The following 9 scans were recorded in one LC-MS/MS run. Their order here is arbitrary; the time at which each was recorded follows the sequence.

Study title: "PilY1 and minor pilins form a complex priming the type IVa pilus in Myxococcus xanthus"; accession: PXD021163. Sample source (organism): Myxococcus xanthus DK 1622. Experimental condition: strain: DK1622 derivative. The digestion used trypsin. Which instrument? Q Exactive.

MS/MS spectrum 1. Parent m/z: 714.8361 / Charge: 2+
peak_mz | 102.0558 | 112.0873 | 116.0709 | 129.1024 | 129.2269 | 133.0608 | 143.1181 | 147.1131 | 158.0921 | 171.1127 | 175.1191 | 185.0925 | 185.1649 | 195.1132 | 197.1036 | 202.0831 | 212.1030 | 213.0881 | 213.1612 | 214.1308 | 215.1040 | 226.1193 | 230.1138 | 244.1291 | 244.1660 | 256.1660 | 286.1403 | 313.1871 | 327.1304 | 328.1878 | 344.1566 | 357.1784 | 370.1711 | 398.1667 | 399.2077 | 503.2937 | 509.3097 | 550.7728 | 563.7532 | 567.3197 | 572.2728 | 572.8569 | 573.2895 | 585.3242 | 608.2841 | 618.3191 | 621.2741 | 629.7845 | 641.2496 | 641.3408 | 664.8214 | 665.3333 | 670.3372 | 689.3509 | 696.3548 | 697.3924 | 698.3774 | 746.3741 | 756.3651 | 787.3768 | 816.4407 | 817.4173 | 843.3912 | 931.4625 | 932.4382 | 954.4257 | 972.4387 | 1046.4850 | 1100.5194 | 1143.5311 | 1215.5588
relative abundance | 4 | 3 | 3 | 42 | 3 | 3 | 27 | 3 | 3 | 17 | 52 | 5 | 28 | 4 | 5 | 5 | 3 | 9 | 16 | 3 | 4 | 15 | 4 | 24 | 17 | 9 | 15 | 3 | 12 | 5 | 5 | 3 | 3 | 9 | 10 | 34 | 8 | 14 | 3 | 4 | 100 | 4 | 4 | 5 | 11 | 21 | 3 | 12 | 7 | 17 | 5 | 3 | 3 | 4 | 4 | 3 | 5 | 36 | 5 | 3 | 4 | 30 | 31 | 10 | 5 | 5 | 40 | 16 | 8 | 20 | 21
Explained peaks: {"175.1191": "y1", "503.2937": "y4", "618.3191": "y5", "689.3509": "y6", "746.3741": "y7", "817.4173": "y8", "931.4625": "y9", "1046.4850": "y10", "1143.5311": "y11", "572.2728": "y11^2", "629.7845": "y12^2", "171.1127": "b2", "286.1403": "b3", "158.0921": "y1-17", "563.7532": "y11-17^2", "621.2741": "y12-17^2", "143.1181": "a2", "185.0925": "internal-DP-28", "212.1030": "internal-TQ-18", "213.0881": "internal-DP", "215.1040": "internal-VD", "230.1138": "internal-TQ", "327.1304": "internal-PDN", "398.1667": "internal-PDNA", "112.0873": "R-17 immonium"}
Matches: {"AVDPDNAGAN[Deamidated]TQVR": "99%"}
Eluted at 14.6 min

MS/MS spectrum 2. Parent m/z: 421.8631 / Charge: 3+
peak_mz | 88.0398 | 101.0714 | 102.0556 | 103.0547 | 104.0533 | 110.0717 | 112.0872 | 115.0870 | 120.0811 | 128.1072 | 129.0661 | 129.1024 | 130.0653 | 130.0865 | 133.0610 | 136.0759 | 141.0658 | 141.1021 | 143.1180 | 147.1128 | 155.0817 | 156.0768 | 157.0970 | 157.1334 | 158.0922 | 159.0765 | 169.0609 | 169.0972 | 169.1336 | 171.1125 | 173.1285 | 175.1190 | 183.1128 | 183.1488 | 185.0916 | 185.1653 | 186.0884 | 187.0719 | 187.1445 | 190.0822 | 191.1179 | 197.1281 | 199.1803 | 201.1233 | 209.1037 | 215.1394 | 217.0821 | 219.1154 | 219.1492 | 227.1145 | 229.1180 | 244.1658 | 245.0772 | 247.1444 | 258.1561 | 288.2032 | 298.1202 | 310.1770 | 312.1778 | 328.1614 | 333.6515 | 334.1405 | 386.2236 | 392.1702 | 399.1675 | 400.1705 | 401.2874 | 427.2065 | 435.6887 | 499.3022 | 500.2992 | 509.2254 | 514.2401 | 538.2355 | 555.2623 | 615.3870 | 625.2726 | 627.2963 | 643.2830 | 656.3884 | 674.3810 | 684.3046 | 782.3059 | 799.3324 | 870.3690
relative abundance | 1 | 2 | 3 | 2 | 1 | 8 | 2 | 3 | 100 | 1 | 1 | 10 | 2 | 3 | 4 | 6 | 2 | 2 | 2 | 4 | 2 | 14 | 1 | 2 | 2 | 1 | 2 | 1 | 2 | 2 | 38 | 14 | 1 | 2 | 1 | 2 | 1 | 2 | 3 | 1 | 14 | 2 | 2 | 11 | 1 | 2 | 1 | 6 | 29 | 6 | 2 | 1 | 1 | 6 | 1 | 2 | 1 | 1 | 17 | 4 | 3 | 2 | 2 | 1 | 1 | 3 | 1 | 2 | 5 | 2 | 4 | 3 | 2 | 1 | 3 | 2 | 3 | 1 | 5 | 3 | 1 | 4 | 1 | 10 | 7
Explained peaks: {"175.1190": "y1", "312.1778": "y2", "427.2065": "y3", "555.2623": "y4", "684.3046": "y5", "799.3324": "y6", "400.1705": "y6^2", "870.3690": "y7", "435.6887": "y7^2", "509.2254": "y8^2", "247.1444": "b2", "158.0922": "y1-17", "538.2355": "y4-17", "333.6515": "y5-18^2", "334.1405": "y5-17^2", "782.3059": "y6-17", "219.1492": "a2", "159.0765": "internal-AD-28", "187.0719": "internal-AD", "217.0821": "internal-DE-28", "245.0772": "internal-DE", "88.0398": "D immonium", "101.0714": "Q immonium", "102.0556": "E immonium", "110.0717": "H immonium", "112.0872": "R-17 immonium", "120.0811": "F immonium"}
Matches: {"FVFADEQN[Deamidated]HR": "99%"}
Eluted at 31.0 min

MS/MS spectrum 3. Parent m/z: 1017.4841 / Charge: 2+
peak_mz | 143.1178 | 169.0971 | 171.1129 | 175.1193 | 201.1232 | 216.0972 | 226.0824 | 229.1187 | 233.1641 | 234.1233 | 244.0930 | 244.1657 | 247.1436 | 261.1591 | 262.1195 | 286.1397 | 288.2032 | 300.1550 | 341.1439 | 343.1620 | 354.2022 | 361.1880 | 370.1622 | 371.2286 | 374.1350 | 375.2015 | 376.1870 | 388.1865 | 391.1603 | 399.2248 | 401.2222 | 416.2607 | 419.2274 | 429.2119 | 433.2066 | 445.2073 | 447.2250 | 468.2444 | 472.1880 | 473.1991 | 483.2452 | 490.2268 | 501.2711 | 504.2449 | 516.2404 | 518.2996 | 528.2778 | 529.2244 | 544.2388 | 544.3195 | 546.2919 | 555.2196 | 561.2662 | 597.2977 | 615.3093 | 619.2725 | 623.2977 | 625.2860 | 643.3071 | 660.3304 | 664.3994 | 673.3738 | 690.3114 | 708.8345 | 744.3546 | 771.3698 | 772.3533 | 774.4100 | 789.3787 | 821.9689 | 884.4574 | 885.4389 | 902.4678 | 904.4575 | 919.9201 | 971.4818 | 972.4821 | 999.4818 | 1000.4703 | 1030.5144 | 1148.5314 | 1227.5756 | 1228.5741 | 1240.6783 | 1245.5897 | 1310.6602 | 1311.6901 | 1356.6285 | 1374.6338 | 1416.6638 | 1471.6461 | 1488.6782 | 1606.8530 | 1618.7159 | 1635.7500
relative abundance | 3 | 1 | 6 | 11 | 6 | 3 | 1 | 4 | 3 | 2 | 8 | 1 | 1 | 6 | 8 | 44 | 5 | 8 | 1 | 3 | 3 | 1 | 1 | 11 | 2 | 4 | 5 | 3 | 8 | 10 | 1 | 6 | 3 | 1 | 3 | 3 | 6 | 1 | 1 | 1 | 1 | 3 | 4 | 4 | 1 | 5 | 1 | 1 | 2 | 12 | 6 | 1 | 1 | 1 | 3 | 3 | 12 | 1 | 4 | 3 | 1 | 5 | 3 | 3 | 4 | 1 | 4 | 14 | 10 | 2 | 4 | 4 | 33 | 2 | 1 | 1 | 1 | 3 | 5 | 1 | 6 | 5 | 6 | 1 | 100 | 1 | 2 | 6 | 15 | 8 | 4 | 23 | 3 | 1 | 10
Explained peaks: {"175.1193": "y1", "288.2032": "y2", "416.2607": "y3", "544.3195": "y4", "774.4100": "y6", "902.4678": "y7", "1148.5314": "y9", "1245.5897": "y10", "623.2977": "y10^2", "1374.6338": "y11", "1488.6782": "y12", "1635.7500": "y13", "171.1129": "b2", "286.1397": "b3", "399.2248": "b4", "546.2919": "b5", "660.3304": "b6", "789.3787": "b7", "1618.7159": "b14", "884.4574": "y7-18", "885.4389": "y7-17", "999.4818": "y8-18", "1000.4703": "y8-17", "1227.5756": "y10-18", "1228.5741": "y10-17", "1356.6285": "y11-18", "1471.6461": "y12-17", "528.2778": "b5-18", "643.3071": "b6-17", "771.3698": "b7-18", "772.3533": "b7-17", "143.1178": "a2", "371.2286": "a4", "518.2996": "a5", "201.1232": "internal-DL-28", "216.0972": "internal-NE-28", "226.0824": "internal-NE-18", "229.1187": "internal-DL", "233.1641": "internal-LF-28", "234.1233": "internal-FN-28", "244.0930": "internal-NE", "261.1591": "internal-LF", "262.1195": "internal-FN", "300.1550": "internal-ADL", "341.1439": "internal-NEP", "375.2015": "internal-LFN", "376.1870": "internal-DLF", "391.1603": "internal-FNE", "447.2250": "internal-ADLF", "472.1880": "internal-NEPM", "490.2268": "internal-DLFN", "504.2449": "internal-LFNE"}
Matches: {"VADLFNEPMN[Deamidated]QTEQQLR": "99%"}
Eluted at 63.1 min

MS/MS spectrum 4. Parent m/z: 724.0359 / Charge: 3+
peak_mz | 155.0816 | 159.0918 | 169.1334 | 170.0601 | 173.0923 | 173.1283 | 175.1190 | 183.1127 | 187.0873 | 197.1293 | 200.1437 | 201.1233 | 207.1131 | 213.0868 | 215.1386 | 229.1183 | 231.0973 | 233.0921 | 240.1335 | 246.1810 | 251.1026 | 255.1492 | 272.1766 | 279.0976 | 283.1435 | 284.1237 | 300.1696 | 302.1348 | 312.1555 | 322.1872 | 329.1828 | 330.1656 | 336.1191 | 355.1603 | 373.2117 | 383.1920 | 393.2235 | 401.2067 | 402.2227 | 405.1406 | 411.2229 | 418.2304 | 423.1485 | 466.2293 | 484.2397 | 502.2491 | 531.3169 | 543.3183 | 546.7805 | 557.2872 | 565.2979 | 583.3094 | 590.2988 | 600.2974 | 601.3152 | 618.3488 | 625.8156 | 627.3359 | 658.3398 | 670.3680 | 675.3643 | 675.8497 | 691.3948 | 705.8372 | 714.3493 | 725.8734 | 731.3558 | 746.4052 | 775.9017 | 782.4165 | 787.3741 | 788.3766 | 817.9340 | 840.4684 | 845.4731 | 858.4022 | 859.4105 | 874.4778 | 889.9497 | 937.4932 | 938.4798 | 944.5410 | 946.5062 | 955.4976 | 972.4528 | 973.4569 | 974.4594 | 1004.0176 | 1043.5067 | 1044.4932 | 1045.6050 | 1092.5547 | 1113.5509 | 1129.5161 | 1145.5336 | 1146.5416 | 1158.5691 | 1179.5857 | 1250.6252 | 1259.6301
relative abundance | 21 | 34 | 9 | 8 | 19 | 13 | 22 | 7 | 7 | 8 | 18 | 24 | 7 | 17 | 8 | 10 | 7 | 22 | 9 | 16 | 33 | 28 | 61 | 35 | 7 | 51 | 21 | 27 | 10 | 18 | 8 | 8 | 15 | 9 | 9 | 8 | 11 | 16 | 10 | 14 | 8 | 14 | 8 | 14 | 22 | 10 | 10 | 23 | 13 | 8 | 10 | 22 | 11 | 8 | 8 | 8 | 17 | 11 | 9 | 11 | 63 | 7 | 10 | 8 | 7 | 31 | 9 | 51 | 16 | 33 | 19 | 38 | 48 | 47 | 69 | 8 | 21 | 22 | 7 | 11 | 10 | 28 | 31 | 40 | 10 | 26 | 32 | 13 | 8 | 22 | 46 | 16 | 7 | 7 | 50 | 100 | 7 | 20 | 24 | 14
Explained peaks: {"175.1190": "y1", "670.3680": "y6", "840.4684": "y8", "955.4976": "y9", "1092.5547": "y10", "546.7805": "y10^2", "1179.5857": "y11", "590.2988": "y11^2", "1250.6252": "y12", "625.8156": "y12^2", "725.8734": "y14^2", "782.4165": "y15^2", "817.9340": "y16^2", "874.4778": "y17^2", "946.5062": "y19^2", "1004.0176": "y20^2", "279.0976": "b2", "336.1191": "b3", "423.1485": "b4", "937.4932": "y9-18", "405.1406": "b4-18", "251.1026": "a2", "329.1828": "internal-GSLA"}
Matches: {"YDGSLALTVASHN[Deamidated]GLGTSHLR": "99%"}
Eluted at 56.4 min

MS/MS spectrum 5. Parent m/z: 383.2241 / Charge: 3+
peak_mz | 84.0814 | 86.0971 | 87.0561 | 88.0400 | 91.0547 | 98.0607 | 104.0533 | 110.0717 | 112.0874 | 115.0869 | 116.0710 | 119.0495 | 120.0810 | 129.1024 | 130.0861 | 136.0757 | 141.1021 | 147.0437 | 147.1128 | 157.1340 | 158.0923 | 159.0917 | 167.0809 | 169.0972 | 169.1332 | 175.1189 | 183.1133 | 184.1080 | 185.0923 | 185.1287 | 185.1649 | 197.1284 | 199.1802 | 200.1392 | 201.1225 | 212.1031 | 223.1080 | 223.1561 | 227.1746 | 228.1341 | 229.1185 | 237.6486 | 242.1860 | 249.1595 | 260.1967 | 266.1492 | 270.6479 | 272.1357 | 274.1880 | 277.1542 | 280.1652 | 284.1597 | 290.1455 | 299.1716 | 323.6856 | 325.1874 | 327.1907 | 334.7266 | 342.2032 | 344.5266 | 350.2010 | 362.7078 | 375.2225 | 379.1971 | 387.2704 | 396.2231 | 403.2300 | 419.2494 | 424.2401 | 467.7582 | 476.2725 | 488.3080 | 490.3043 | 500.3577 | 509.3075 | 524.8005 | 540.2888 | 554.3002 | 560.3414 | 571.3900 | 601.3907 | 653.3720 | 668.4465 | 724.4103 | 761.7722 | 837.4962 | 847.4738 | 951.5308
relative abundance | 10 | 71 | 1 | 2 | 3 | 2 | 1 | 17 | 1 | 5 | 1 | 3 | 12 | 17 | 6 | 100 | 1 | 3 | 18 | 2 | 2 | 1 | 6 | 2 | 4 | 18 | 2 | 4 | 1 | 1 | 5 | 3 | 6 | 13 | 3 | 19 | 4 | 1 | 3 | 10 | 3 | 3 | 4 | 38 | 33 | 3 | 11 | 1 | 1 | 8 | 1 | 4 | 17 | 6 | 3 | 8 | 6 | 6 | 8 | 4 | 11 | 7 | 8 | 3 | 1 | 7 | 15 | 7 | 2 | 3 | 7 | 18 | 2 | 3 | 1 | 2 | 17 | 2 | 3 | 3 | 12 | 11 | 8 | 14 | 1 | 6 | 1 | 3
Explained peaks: {"175.1189": "y1", "290.1455": "y2", "403.2300": "y3", "540.2888": "y4", "270.6479": "y4^2", "653.3720": "y5", "327.1907": "y5^2", "724.4103": "y6", "362.7078": "y6^2", "837.4962": "y7", "419.2494": "y7^2", "951.5308": "y8", "476.2725": "y8^2", "524.8005": "y9^2", "350.2010": "y9^3", "197.1284": "b2", "158.0923": "y1-17", "272.1357": "y2-18", "467.7582": "y8-17^2", "169.1332": "a2", "299.1716": "internal-NLA", "325.1874": "internal-PNL", "396.2231": "internal-PNLA", "509.3075": "internal-PNLAI", "86.0971": "L/I immonium", "87.0561": "N immonium", "110.0717": "H immonium", "112.0874": "R-17 immonium"}
Matches: {"VPNLAIHLN[Deamidated]R": "99%"}
Eluted at 52.1 min

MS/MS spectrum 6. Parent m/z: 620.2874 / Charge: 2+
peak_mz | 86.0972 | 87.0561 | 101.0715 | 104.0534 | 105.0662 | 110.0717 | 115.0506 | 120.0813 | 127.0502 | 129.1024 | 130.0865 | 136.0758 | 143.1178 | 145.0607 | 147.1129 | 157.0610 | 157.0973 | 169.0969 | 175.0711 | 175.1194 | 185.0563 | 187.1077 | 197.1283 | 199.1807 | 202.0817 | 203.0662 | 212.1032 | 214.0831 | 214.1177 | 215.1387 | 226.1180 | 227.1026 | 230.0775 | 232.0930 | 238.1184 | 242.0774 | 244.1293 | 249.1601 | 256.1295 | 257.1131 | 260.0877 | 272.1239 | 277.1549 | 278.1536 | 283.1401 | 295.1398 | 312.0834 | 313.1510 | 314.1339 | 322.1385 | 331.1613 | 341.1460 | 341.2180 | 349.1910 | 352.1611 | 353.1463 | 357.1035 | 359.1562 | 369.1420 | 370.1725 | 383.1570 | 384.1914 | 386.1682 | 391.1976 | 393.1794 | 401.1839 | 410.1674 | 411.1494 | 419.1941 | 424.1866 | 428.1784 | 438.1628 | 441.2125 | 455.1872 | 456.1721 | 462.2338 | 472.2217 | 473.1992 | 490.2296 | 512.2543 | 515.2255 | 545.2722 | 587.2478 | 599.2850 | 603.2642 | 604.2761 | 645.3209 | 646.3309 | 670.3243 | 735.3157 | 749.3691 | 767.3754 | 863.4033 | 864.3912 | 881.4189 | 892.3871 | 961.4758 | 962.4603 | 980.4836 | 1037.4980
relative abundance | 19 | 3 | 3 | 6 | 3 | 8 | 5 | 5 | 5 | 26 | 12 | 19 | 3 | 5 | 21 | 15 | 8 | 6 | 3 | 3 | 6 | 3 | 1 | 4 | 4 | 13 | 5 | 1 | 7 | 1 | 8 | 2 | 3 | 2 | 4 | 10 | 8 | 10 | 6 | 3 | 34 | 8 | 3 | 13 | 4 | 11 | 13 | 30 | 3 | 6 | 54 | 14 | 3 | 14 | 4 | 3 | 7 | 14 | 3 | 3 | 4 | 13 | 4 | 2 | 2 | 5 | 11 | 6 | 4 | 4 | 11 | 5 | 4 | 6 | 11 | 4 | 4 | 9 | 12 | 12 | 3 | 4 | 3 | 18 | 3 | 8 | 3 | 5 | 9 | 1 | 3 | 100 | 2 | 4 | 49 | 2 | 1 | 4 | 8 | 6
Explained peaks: {"147.1129": "y1", "278.1536": "y2", "349.1910": "y3", "512.2543": "y4", "599.2850": "y5", "670.3243": "y6", "767.3754": "y7", "384.1914": "y7^2", "881.4189": "y8", "441.2125": "y8^2", "980.4836": "y9", "203.0662": "b2", "260.0877": "b3", "359.1562": "b4", "473.1992": "b5", "129.1024": "y1-18", "130.0865": "y1-17", "749.3691": "y7-18", "863.4033": "y8-18", "864.3912": "y8-17", "185.0563": "b2-18", "242.0774": "b3-18", "341.1460": "b4-18", "455.1872": "b5-18", "456.1721": "b5-17", "175.0711": "a2", "232.0930": "a3", "331.1613": "a4", "157.0973": "internal-GV", "169.0969": "internal-PA", "212.1032": "internal-NP", "214.1177": "internal-VN", "238.1184": "internal-PAS-18", "256.1295": "internal-PAS", "272.1239": "internal-N[Deamidated]GV", "283.1401": "internal-NPA", "322.1385": "internal-ASY", "370.1725": "internal-NPAS", "386.1682": "internal-N[Deamidated]GVN", "393.1794": "internal-ASYA", "419.1941": "internal-PASY", "490.2296": "internal-PASYA", "87.0561": "N immonium", "104.0534": "M immonium", "136.0758": "Y immonium"}
Matches: {"SN[Deamidated]GVNPASYAMK": "98%"}
Eluted at 36.9 min

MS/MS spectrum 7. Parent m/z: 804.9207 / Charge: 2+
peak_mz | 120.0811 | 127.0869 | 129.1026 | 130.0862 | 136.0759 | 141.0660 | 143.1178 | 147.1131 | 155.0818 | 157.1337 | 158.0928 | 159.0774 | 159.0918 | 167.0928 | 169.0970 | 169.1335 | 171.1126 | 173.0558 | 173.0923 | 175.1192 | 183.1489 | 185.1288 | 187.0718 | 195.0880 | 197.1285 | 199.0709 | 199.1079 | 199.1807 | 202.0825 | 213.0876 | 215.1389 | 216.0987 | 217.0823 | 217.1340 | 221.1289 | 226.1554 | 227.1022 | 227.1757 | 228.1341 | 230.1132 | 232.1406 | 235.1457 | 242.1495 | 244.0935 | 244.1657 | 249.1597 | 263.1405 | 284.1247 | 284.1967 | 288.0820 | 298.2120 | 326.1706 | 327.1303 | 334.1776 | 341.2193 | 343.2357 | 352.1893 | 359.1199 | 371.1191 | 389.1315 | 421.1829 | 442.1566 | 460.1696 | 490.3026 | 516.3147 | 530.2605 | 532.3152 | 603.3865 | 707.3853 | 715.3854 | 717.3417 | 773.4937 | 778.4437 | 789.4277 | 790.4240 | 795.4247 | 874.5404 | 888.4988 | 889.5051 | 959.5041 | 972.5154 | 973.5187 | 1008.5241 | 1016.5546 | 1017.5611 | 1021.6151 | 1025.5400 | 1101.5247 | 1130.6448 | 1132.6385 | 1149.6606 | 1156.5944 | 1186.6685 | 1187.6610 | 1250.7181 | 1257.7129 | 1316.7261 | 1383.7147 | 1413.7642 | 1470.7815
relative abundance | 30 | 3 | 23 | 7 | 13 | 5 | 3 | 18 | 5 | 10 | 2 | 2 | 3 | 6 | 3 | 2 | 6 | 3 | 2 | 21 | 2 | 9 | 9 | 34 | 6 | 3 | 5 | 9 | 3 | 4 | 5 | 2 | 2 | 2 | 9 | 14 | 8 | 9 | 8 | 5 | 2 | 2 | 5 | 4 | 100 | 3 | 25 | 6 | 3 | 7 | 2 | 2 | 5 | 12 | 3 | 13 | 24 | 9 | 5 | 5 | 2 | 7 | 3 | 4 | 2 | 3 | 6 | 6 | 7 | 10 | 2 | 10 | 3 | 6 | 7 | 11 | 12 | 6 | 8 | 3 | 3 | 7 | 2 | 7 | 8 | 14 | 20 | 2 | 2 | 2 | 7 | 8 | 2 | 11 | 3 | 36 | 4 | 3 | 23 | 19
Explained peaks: {"147.1131": "y1", "244.1657": "y2", "343.2357": "y3", "490.3026": "y4", "603.3865": "y5", "773.4937": "y7", "874.5404": "y8", "1021.6151": "y9", "1149.6606": "y10", "1250.7181": "y11", "187.0718": "b2", "244.0935": "b3", "359.1199": "b4", "460.1696": "b5", "129.1026": "y1-18", "130.0862": "y1-17", "226.1554": "y2-18", "1132.6385": "y10-17", "442.1566": "b5-18", "1101.5247": "b11-18", "159.0774": "a2", "216.0987": "a3", "284.1967": "internal-GLL", "288.0820": "internal-DGN[Deamidated]", "389.1315": "internal-DGN[Deamidated]T", "120.0811": "F immonium"}
Matches: {"ADGN[Deamidated]TQFTGLLFVPK": "99%"}
Eluted at 89.1 min

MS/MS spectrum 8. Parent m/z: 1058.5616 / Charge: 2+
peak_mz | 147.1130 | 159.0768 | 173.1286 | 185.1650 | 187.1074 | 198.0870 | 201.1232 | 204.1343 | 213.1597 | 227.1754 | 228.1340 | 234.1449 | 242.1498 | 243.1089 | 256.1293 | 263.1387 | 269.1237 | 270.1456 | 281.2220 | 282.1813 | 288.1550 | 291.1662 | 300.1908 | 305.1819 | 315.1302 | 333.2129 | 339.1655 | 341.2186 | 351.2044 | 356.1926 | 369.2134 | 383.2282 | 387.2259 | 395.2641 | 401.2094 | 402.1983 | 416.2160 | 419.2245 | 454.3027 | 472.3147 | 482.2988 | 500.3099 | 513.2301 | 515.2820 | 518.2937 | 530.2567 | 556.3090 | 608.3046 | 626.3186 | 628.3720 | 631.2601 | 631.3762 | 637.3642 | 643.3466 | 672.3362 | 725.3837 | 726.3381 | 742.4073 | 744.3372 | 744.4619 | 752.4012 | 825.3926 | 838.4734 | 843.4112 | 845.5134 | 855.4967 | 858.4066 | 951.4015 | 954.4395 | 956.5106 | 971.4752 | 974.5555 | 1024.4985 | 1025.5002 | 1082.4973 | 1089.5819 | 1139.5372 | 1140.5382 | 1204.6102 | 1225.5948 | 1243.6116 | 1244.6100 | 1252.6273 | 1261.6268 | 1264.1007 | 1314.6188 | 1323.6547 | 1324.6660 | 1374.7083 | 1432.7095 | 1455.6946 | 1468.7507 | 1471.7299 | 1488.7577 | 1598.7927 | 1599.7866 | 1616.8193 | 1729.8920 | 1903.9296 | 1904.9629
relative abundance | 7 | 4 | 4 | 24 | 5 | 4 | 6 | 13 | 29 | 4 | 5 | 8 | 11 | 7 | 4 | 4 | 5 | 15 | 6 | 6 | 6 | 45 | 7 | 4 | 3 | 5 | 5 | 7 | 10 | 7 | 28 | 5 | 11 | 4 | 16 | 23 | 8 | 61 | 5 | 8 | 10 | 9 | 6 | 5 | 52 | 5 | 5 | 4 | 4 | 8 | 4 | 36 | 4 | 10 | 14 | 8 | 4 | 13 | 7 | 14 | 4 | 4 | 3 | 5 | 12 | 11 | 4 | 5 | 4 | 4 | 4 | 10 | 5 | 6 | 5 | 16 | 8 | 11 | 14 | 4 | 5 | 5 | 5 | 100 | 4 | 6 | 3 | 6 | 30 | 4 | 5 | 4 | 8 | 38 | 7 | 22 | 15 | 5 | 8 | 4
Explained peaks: {"147.1130": "y1", "204.1343": "y2", "291.1662": "y3", "419.2245": "y4", "518.2937": "y5", "631.3762": "y6", "744.4619": "y7", "845.5134": "y8", "974.5555": "y9", "1089.5819": "y10", "1204.6102": "y11", "1261.6268": "y12", "1374.7083": "y13", "1488.7577": "y14", "1616.8193": "y15", "1729.8920": "y16", "1903.9296": "y18", "213.1597": "b2", "300.1908": "b3", "387.2259": "b4", "500.3099": "b5", "628.3720": "b6", "742.4073": "b7", "855.4967": "b8", "187.1074": "y2-17", "401.2094": "y4-18", "402.1983": "y4-17", "1243.6116": "y12-18", "1244.6100": "y12-17", "1471.7299": "y14-17", "1598.7927": "y15-18", "1599.7866": "y15-17", "282.1813": "b3-18", "369.2134": "b4-18", "482.2988": "b5-18", "725.3837": "b7-17", "838.4734": "b8-17", "185.1650": "a2", "472.3147": "a5", "173.1286": "internal-SL-28", "201.1232": "internal-SL", "227.1754": "internal-LL", "228.1340": "internal-NL", "242.1498": "internal-LQ", "243.1089": "internal-QN", "270.1456": "internal-SSL-18", "288.1550": "internal-SSL", "341.2186": "internal-LVQ", "356.1926": "internal-LQN", "416.2160": "internal-SSLQ", "454.3027": "internal-LLVQ"}
Matches: {"IVSSLQNLGDDETLLVQSGK": "99%"}
Eluted at 76.0 min

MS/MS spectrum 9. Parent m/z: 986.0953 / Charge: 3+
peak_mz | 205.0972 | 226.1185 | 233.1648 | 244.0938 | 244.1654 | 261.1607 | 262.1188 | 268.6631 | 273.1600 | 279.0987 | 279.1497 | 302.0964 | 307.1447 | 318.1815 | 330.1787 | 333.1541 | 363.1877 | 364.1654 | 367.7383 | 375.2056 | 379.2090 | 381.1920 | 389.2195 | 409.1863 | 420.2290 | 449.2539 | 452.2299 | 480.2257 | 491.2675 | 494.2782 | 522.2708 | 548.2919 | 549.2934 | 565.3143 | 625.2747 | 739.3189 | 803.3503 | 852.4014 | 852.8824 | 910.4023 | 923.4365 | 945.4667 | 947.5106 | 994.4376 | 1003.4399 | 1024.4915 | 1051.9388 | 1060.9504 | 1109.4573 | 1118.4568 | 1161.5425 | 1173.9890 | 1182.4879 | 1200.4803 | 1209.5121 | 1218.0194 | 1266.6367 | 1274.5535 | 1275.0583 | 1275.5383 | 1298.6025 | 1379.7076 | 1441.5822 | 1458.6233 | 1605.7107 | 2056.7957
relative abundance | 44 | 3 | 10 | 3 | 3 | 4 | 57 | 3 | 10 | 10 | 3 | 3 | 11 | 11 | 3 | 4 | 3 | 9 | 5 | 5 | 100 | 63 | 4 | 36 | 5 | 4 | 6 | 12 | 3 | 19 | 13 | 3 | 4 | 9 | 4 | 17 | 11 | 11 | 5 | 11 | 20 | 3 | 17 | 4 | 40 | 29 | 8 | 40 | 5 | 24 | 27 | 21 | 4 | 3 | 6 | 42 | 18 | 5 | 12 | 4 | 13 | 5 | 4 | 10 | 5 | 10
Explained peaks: {"379.2090": "y3", "625.2747": "y5", "739.3189": "y6", "852.4014": "y7", "923.4365": "y8", "1024.4915": "y9", "1161.5425": "y10", "1298.6025": "y11", "1458.6233": "y12", "1605.7107": "y13", "803.3503": "y13^2", "852.8824": "y14^2", "910.4023": "y15^2", "1003.4399": "y17^2", "1060.9504": "y18^2", "1118.4568": "y19^2", "1182.4879": "y20^2", "1218.0194": "y21^2", "1274.5535": "y22^2", "205.0972": "b2", "262.1188": "b3", "409.1863": "b4", "522.2708": "b5", "994.4376": "y17-18^2", "1051.9388": "y18-18^2", "1109.4573": "y19-18^2", "1173.9890": "y20-17^2", "1209.5121": "y21-17^2", "381.1920": "a4", "494.2782": "a5", "233.1648": "internal-FI-28", "244.0938": "internal-QD", "261.1607": "internal-FI", "302.0964": "internal-N[Deamidated]GE", "318.1815": "internal-GFI", "389.2195": "internal-GFIA", "1275.0583": "y22^2 isotope"}
Matches: {"GFGFIAQDN[Deamidated]GEDVFC[Carbamidomethyl]HHTAINMDGFR": "99%"}
Eluted at 80.5 min